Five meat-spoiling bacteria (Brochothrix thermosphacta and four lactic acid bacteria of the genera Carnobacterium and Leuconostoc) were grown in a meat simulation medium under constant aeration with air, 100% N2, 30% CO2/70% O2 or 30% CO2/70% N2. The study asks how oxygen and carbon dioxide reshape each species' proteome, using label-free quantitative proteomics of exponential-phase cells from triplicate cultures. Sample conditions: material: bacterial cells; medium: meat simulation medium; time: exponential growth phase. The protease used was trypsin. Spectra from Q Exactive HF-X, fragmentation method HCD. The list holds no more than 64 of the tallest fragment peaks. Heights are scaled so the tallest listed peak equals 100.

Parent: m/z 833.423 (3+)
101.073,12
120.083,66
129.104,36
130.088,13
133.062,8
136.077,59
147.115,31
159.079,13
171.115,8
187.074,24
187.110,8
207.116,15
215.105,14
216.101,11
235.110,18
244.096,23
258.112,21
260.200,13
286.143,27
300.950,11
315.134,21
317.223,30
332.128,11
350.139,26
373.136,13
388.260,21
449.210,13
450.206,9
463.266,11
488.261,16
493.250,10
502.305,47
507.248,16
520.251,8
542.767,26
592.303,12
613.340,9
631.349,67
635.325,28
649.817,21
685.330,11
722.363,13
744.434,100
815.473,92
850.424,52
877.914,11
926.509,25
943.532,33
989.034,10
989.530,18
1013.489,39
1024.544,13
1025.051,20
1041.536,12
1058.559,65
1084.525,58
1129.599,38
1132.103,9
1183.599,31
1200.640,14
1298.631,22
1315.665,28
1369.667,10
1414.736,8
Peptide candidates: {"KMDLFSQYAVDAADQALENAGLK": "firm, 99%"}
Mods: none; Molecular formula: C109H172N28O37S; Calculated mass: 2497.2159 Da; Matched intensity: 90%; Bonds covered: 19 of 22; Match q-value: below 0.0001; Observed mass: 2497.247 Da; Residues the ladder does not order: K1-L4
Ion assignments:
147.115  y1
260.200  y2
317.223  y3
388.260  y4
502.305  y5
631.349  y6
744.434  y7
815.473  y8
943.532  y9
1058.559  y10
1129.599  y11
1200.640  y12
1315.665  y13
1414.736  y14
488.261  b4
635.325  b5
722.363  b6
850.424  b7
1013.489  b8
507.248  b8 2+
1084.525  b9
542.767  b9 2+
1183.599  b10
592.303  b10 2+
1298.631  b11
649.817  b11 2+
1369.667  b12
685.330  b12 2+
877.914  b16 2+
129.104  y1-H2O
130.088  y1-NH3
613.340  y6-H2O
926.509  y9-NH3
463.266  y9-H2O 2+
1041.536  y10-NH3
159.079  int(DA-CO)
171.115  int(AV)
187.074  int(DA)
187.110  int(VD-CO)
207.116  int(FS-CO)
215.105  int(VD)
216.101  int(SQ)
235.110  int(FS)
244.096  int(DQ)
258.112  int(DAA)
286.143  int(AVD)
315.134  int(ADQ)
449.210  int(YAVD)
450.206  int(SQYA)
101.073  imm(Q)
120.083  imm(F)
136.077  imm(Y)